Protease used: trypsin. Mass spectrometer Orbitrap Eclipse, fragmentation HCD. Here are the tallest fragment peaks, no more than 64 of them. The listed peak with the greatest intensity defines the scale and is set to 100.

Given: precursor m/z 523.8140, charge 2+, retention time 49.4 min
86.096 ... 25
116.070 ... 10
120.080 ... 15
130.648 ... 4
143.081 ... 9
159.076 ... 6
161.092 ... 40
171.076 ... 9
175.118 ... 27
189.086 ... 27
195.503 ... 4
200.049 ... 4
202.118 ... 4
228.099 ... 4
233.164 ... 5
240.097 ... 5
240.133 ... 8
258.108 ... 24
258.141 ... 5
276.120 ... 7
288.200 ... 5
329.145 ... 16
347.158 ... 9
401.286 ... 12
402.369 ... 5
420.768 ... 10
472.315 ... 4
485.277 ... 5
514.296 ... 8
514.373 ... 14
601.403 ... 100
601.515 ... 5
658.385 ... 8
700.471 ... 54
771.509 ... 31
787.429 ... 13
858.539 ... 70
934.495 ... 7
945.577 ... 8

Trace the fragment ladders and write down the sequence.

Precursor: m/z 523.8140; charge: 2+; neutral mass: 1045.613 Da.

Series: y; read from: C-terminus; start: water plus a proton (19.018):
y1 175.118: +156.100 = R
y2 288.200: +113.082 = L/I
y3 401.286: +113.086 = L/I
y4 514.373: +113.087 = L/I
y5 601.403: +87.030 = S
y6 700.471: +99.068 = V
y7 771.509: +71.038 = A
y8 858.539: +87.030 = S
y9 945.577: +87.038 = S
Last y ion to whole peptide (MH+): 101.04 = T

b series from the N-terminal end, starting value H+ (1.007):
b2 189.086: +188.079 = a gap that fits G + M, or S + T (order open)
b3 276.120: +87.034 = S
b4 347.158: +71.038 = A

With a calculated mass of 1045.613 Da, TSSAVSLILR is the matched peptide. Caveat: nothing in these steps tells L from I.

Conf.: very strong
Marked peaks:
y5: 601.403
y8: 858.539
y6: 700.471
a2: 161.092
y7: 771.509
y1: 175.118
b2: 189.086
imm(L/I): 86.096
b3-18: 258.108
b4-18: 329.145
y4: 514.373
y3: 401.286
y8-18^2: 420.768
b2-18: 171.076
b4: 347.158
y9: 945.577
b3: 276.120
internal SA: 159.076
y2: 288.200